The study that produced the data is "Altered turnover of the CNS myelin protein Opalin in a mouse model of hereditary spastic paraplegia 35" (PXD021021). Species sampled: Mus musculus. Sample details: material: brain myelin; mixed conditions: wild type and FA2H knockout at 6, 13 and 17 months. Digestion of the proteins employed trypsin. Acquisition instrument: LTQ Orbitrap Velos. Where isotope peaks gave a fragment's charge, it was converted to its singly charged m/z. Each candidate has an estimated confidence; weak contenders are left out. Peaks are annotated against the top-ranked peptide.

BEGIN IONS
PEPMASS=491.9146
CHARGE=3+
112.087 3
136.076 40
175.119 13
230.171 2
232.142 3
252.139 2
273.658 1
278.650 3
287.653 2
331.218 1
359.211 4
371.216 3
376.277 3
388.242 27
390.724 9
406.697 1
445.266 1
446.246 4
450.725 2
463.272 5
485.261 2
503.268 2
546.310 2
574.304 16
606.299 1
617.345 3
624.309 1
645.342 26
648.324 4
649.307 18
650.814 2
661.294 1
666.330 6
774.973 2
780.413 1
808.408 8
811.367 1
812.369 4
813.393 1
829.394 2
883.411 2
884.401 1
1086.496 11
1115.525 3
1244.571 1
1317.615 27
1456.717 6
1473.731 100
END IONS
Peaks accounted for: immonium R-NH3 = 112.087 | immonium Y = 136.076 | y(1)+ = 175.119 | intact tag = 230.171 | y(4)++ = 252.139 | y(2)+ = 331.218 | b(1)+ = 359.211 | y(3)-NH3+ = 371.216 | y(3)+ = 388.242 | b(2)+ = 446.246 | y(7)++ = 450.725 | y(4)-H2O+ = 485.261 | y(4)+ = 503.268 | a(3)+ = 546.310 | b(3)+ = 574.304 | a(4)+ = 617.345 | b(4)+ = 645.342 | y(5)-H2O+ = 648.324 | y(5)-NH3+ = 649.307 | y(5)+ = 666.330 | a(5)+ = 780.413 | b(5)+ = 808.408 | y(6)-NH3+ = 812.369 | y(6)+ = 829.394 | y(7)-NH3+ = 883.411 | b(7)+ = 1086.496 | y(9)+ = 1115.525 | precursor+ = 1473.731
Candidate: [+229.1629]-ESQAYYDGRR - 0.99
PTMs: a TMT 6/10/11-plex tag on the N-terminus | Monoisotopic mass: 1472.7211 Da | Precursor mass error: +0.6 ppm | Matched intensity: 81% | Backbone bonds with an ion: 9 of 9 | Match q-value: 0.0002 | Observed mass: 1472.722 Da